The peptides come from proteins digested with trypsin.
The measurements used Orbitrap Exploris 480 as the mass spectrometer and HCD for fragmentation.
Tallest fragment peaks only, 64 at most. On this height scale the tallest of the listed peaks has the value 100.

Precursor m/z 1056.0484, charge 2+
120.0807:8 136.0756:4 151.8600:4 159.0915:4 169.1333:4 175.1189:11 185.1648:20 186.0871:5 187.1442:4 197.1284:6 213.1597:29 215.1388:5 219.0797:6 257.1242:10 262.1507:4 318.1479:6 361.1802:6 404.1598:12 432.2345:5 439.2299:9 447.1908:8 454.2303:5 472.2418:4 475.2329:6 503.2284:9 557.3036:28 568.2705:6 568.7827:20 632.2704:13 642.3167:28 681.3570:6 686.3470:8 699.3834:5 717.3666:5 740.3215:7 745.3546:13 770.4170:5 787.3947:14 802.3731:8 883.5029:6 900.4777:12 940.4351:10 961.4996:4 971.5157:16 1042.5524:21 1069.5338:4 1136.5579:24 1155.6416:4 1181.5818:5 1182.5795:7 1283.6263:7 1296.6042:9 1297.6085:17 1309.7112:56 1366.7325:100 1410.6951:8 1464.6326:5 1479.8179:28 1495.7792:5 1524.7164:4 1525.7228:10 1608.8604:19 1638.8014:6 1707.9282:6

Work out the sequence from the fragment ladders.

Precursor m/z = 1056.0484, charge = 2+, neutral mass = 2110.082 Da.

Starting from water plus a proton (19.018), the y series reads from the C-terminus:
y1 175.1189: +156.1011 = R
y? 361.1802: +186.0613 = a mass that would fit W, or A + D, or E + G
y? 557.3036: +196.1234 = a mass that would fit P + V
y? 686.3470: +129.0434 = E
y? 787.3947: +101.0477 = T
y? 900.4777: +113.0830 = L/I
y? 971.5157: +71.0380 = A
y? 1042.5524: +71.0367 = A
y? 1155.6416: +113.0892 = L/I
y? 1309.7112: +154.0696 = a mass that would fit G + P
y? 1366.7325: +57.0213 = G
y? 1479.8179: +113.0854 = L/I
y? 1608.8604: +129.0425 = E
y? 1707.9282: +99.0678 = V
From the last y ion to the intact peptide (MH+): 403.16 = a gap (residues unknown)

From a start of one proton (1.007), the b ions read from the N-terminal end:
b2 186.0871: +185.0798 = a mass that would fit A + N, or G + Q
b3 257.1242: +71.0371 = A
b4 404.1598: +147.0356 = M(+15.99)
b5 503.2284: +99.0686 = V
b6 632.2704: +129.0420 = E
b7 745.3546: +113.0842 = L/I
b8 802.3731: +57.0185 = G
b? 1069.5338: +267.1607 = a gap (residues unknown)

Result: {185.0798}AM(ox)VELG{154.0696}LAALTE{196.1234}{186.0613}R, incomplete where a mass is shown. L is written for L/I.

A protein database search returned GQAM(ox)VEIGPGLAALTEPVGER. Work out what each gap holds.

GQ accounts for the 185.0798 gap (calc. 185.080).
PG accounts for the 154.0696 gap (calc. 154.074).
PV accounts for the 196.1234 gap (calc. 196.121).
GE accounts for the 186.0613 gap (calc. 186.064).
Its calculated mass is 2110.073 Da, and the precursor gives 2110.082.

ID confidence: 0.99
Identified fragments: y1 +R at 175.1189; y3 +GE at 361.1802; y5 +PV at 557.3036; y6 +E at 686.3470; y7 +T at 787.3947; y8 +L at 900.4777; y9 +A at 971.5157; y10 +A at 1042.5524; y11 +L at 1155.6416; y13 +PG at 1309.7112; y14 +G at 1366.7325; y15 +I at 1479.8179; y16 +E at 1608.8604; y17 +V at 1707.9282; b2 +GQ at 186.0871; b3 +A at 257.1242; b4 +M(ox) at 404.1598; b5 +V at 503.2284; b6 +E at 632.2704; b7 +I at 745.3546; b8 +G at 802.3731; b11 +PGL at 1069.5338; b5-CH4SO at 439.2299; b6-CH4SO at 568.2705; b7-CH4SO at 681.3570; a5 at 475.2329; internal PV-CO at 169.1333; internal LT-CO at 187.1442; internal PV at 197.1284; internal LT at 215.1388; internal AM(ox) at 219.0797; internal AM(ox)V at 318.1479; internal AM(ox)VE at 447.1908